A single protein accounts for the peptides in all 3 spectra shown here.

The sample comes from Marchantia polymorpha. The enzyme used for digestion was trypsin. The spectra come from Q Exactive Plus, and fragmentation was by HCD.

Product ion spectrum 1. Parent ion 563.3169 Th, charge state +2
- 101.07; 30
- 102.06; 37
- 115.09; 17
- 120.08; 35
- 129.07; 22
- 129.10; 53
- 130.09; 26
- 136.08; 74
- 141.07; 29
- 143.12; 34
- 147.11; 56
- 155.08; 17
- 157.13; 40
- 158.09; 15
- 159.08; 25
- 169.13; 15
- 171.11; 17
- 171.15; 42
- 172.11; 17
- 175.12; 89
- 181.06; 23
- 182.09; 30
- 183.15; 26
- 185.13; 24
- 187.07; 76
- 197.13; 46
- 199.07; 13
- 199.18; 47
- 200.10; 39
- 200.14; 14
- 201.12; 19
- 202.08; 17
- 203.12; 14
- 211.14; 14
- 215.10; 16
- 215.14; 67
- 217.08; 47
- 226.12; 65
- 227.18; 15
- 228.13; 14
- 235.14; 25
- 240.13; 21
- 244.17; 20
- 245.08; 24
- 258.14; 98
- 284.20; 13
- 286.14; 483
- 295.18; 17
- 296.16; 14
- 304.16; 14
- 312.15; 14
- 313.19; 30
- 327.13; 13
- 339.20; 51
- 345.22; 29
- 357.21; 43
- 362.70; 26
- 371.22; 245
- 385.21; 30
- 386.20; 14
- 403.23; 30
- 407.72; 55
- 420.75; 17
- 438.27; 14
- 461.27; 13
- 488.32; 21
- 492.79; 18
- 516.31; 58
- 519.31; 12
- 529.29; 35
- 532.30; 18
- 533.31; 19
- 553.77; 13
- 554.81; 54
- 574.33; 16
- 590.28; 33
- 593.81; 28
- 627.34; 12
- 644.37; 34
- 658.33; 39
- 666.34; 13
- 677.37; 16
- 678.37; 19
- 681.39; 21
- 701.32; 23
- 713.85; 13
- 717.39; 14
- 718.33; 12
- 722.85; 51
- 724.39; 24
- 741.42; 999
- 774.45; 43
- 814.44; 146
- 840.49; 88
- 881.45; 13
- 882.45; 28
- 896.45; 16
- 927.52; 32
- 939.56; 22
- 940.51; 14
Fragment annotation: 175.12 -> y1 +R | 304.16 -> y2 +E | 403.23 -> y3 +V | 516.31 -> y4 +I | 644.37 -> y5 +Q | 741.42 -> y6 +P | 371.22 -> y6++ | 840.49 -> y7 +V | 420.75 -> y7++ | 939.56 -> y8 +V | 187.07 -> b2 +AD | 286.14 -> b3 +V | 385.21 -> b4 +V | 158.09 -> y1-NH3 | 386.20 -> y3-NH3 | 627.34 -> y5-NH3 | 724.39 -> y6-NH3 | 362.70 -> y6-NH3++ | 159.08 -> a2 | 258.14 -> a3 | 357.21 -> a4 | 169.13 -> internal-VP-CO | 197.13 -> internal-VP | 215.10 -> internal-DV | 226.12 -> internal-PQ | 339.20 -> internal-PQI | 438.27 -> internal-VPQI | 101.07 -> Q immonium | 102.06 -> E immonium
Interpretation: ADVVPQIVER
Match probability: 99%

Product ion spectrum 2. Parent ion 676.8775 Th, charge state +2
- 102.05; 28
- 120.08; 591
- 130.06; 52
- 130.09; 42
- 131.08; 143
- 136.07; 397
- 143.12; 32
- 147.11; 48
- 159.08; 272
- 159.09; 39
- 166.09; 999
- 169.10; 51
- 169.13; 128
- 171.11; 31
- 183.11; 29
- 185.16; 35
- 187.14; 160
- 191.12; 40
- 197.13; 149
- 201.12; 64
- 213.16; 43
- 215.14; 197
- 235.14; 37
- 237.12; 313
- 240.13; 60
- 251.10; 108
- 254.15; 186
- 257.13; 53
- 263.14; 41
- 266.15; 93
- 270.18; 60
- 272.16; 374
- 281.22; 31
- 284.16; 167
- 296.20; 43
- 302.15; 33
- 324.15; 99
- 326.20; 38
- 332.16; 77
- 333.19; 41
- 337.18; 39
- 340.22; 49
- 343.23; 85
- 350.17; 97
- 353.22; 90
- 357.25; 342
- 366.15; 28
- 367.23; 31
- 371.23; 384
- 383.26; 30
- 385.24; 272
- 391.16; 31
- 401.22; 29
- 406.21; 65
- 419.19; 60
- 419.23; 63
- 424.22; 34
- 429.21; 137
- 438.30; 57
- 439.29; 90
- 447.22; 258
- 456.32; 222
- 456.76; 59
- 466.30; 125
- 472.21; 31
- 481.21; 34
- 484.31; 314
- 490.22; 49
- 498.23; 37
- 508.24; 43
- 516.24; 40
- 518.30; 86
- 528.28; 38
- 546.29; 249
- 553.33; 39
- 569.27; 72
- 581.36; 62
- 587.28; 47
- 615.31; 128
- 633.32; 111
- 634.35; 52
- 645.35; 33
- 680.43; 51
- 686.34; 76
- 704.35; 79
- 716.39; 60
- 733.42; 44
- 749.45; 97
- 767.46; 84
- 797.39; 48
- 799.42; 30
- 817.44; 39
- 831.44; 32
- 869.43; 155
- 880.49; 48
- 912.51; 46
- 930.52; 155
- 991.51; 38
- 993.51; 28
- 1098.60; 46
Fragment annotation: 166.09 -> y1 +F | 237.12 -> y2 +A | 324.15 -> y3 +S | 869.43 -> y8 | 215.14 -> b2 +LT | 272.16 -> b3 +G | 385.24 -> b4 +L | 484.31 -> b5 +V | 581.36 -> b6 +P | 680.43 -> b7 +V | 767.46 -> b8 +S | 930.52 -> b9 +Y | 197.13 -> b2-H2O | 254.15 -> b3-H2O | 367.23 -> b4-H2O | 466.30 -> b5-H2O | 749.45 -> b8-H2O | 912.51 -> b9-H2O | 187.14 -> a2 | 357.25 -> a4 | 456.32 -> a5 | 131.08 -> internal-TG-CO | 143.12 -> internal-GL-CO | 159.08 -> internal-TG | 171.11 -> internal-GL | 185.16 -> internal-LV-CO | 213.16 -> internal-LV | 235.14 -> internal-YV-CO | 251.10 -> internal-SY | 263.14 -> internal-YV | 266.15 -> internal-PVS-H2O | 270.18 -> internal-GLV | 284.16 -> internal-PVS | 296.20 -> internal-VPV | 332.16 -> internal-VSY-H2O | 350.17 -> internal-VSY | 371.23 -> internal-TGLV | 447.22 -> internal-PVSY | 546.29 -> internal-PVSYV | 633.32 -> internal-PVSYVS | 120.08 -> F immonium | 136.07 -> Y immonium
Interpretation: LTGLVPVSYVSAF
Match probability: 99%

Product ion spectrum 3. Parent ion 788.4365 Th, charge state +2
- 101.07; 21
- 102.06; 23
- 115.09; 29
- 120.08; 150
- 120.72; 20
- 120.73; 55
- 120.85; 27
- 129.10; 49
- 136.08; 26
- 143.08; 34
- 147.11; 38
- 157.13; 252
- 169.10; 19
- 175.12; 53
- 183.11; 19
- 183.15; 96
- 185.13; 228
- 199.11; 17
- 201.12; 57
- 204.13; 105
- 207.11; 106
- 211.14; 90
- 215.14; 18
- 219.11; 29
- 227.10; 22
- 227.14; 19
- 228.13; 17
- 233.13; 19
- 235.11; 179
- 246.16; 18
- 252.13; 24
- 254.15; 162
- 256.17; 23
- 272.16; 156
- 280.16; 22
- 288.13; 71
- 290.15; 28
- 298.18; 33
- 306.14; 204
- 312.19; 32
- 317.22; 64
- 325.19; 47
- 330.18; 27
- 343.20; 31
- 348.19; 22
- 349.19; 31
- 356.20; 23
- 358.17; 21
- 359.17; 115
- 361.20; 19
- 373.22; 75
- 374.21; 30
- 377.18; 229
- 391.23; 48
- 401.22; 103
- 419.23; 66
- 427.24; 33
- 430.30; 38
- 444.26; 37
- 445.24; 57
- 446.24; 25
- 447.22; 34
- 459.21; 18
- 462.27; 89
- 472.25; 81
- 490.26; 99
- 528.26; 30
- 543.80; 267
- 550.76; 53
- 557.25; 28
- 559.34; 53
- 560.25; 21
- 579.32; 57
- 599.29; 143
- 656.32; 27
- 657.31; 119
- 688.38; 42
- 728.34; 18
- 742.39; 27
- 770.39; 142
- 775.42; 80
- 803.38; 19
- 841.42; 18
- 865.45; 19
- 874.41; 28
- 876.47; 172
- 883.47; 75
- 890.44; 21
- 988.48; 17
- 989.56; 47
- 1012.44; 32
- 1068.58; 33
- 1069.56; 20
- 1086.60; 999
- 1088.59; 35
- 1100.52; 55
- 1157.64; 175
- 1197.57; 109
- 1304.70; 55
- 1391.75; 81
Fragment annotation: 147.11 -> y1 +K | 204.13 -> y2 +G | 317.22 -> y3 +L | 430.30 -> y4 +I | 559.34 -> y5 +E | 775.42 -> y7 +SE | 876.47 -> y8 +T | 989.56 -> y9 +I | 1086.60 -> y10 +P | 543.80 -> y10++ | 1157.64 -> y11 +A | 579.32 -> y11++ | 1304.70 -> y12 +F | 1391.75 -> y13 +S | 185.13 -> b2 +AL | 272.16 -> b3 +S | 419.23 -> b4 +F | 490.26 -> b5 +A | 129.10 -> y1-H2O | 1068.58 -> y10-H2O | 254.15 -> b3-H2O | 401.22 -> b4-H2O | 472.25 -> b5-H2O | 157.13 -> a2 | 391.23 -> a4 | 462.27 -> a5 | 169.10 -> internal-AP | 183.11 -> internal-LS-H2O | 183.15 -> internal-PI-CO | 201.12 -> internal-LS | 207.11 -> internal-SF-CO | 211.14 -> internal-PI | 215.14 -> internal-IT | 219.11 -> internal-FA | 235.11 -> internal-SF | 288.13 -> internal-SFA-H2O | 306.14 -> internal-SFA | 312.19 -> internal-PIT | 330.18 -> internal-LSF-H2O | 348.19 -> internal-LSF | 459.21 -> internal-SEEI | 528.26 -> internal-PITSE | 657.31 -> internal-PITSEE | 102.06 -> E immonium | 120.08 -> F immonium
Interpretation: ALSFAPITSEEILGK
Match probability: 99%

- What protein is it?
  SH3 domain-containing protein (AXG93_909s1190, A0A176VEG8).

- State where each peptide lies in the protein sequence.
  ADVVPQIVER (182-191), ALSFAPITSEEILGK (213-227), LTGLVPVSYVSAF (1202-1214).

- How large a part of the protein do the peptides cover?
  3% of the sequence (38 out of 1214 residues).